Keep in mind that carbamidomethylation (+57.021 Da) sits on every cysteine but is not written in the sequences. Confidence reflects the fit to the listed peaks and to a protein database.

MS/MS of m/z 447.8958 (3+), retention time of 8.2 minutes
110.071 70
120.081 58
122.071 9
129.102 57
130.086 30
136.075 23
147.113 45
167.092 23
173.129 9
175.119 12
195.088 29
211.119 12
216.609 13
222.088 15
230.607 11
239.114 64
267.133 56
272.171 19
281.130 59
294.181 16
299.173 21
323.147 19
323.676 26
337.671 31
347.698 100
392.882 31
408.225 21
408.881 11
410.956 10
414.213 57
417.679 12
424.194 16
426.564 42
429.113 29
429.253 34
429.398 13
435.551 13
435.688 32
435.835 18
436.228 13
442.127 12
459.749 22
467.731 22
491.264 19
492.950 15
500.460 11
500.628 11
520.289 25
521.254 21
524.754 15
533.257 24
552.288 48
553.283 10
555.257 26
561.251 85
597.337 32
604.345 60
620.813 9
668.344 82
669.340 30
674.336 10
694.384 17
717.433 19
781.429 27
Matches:
1. THGQHILM[Oxidation]NFK, 99%
Mods: oxidation on M8; Formula: C59H92N18O16S; Monoisotopic mass: 1340.6659 Da; Precursor error: -0.3 ppm; Intensity explained: 63%; Cleavages seen: 9 of 10; Residues whose order the peaks leave open: G3-Q4
Interpreted peaks: 110.071: imm. H, 120.081: imm. F, 129.102: y1-H2O, 130.086: y1-NH3, 147.113: y1, 167.092: int(HG-CO), 195.088: int(HG), 211.119: a2, 239.114: b2, 281.130: b5²⁺, 294.181: y2, 323.147: int(HGQ), 337.671: b6²⁺, 408.225: y3, 414.213: y10³⁺, 424.194: b4, 426.564: prec-CH4SO³⁺, 436.228: int(GQHI), 459.749: y7²⁺, 467.731: b8²⁺, 491.264: y4-CH4SO, 520.289: y9-CH4SO²⁺, 524.754: b9²⁺, 533.257: a5, 552.288: y9²⁺, 555.257: y4, 561.251: b5, 604.345: y5-CH4SO, 620.813: y10²⁺, 668.344: y5, 674.336: b6, 717.433: y6-CH4SO, 781.429: y6

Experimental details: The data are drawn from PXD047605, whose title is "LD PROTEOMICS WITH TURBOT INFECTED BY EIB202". The sample was prepared from Scophthalmus maximus. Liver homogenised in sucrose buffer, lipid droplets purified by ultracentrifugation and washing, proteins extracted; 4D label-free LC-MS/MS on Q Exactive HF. Recorded for this sample: material: liver lipid droplets; time: 48 hours post-injection; treatment: PBS injection (control). Protein cleavage by trypsin. Instrument used: Q Exactive HF. Fragmentation used: HCD.